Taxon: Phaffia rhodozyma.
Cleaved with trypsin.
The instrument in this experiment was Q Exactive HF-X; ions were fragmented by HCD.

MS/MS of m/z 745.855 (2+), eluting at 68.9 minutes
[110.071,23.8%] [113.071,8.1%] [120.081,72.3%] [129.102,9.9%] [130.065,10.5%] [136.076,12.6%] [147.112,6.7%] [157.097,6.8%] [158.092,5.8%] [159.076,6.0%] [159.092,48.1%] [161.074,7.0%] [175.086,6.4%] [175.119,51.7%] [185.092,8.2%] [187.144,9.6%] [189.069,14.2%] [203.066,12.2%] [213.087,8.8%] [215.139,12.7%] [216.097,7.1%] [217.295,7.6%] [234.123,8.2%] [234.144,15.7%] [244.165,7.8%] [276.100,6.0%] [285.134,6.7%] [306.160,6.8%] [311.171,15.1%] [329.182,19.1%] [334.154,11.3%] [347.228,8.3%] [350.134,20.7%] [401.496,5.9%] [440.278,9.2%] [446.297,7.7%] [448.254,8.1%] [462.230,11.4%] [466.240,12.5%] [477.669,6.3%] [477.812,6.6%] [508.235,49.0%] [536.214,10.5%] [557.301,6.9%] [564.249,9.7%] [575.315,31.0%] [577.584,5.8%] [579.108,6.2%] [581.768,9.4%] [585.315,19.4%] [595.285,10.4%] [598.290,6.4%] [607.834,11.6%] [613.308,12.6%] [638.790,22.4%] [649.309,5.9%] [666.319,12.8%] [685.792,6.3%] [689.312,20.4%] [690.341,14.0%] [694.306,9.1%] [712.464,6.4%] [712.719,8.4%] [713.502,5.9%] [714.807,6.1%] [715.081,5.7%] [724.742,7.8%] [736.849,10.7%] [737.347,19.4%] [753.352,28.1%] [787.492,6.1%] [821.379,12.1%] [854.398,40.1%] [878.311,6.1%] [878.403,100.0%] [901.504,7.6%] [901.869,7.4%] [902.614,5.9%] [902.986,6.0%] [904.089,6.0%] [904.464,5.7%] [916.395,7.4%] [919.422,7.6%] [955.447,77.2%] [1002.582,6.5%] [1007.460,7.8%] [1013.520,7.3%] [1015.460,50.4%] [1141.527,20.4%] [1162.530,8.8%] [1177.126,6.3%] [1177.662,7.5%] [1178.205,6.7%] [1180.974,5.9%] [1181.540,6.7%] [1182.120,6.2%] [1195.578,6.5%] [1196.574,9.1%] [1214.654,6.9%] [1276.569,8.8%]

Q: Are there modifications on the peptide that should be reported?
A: No modifications to list.

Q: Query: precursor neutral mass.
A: The calculation (m/z − 1.00728) × 2 returns 1489.695 Da.

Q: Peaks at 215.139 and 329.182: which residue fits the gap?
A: Observed difference: 114.043. Matching residue: asparagine (N). Residue mass: 114.043.

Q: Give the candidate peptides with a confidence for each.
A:
1) LTNFHGMDITADR	very strong

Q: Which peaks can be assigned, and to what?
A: 175.12 -> y1; 462.23 -> y4; 575.32 -> y5; 690.34 -> y6; 821.38 -> y7; 878.40 -> y8; 1015.46 -> y9; 508.24 -> y9++; 1162.53 -> y10; 581.77 -> y10++; 1276.57 -> y11; 638.79 -> y11++; 689.31 -> y12++; 215.14 -> b2; 329.18 -> b3; 613.31 -> b5; 916.40 -> b8; 158.09 -> y1-NH3; 557.30 -> y5-H2O; 311.17 -> b3-H2O; 187.14 -> a2; 585.32 -> a5; 736.85 -> prec-H2O++; 737.35 -> prec-NH3++; 161.07 -> internal GM-CO; 189.07 -> internal GM; 216.10 -> internal TN; 285.13 -> internal FH; 110.07 -> immonium H; 120.08 -> immonium F

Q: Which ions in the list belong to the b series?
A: b2, b3, b5 and b8.

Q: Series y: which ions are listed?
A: y1, y4, y5, y6, y7, y8, y9, y10, y11 and y12.

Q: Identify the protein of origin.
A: Small ribosomal subunit protein eS1 (RPS1, A0A0F7SNW6), residues 97 to 109.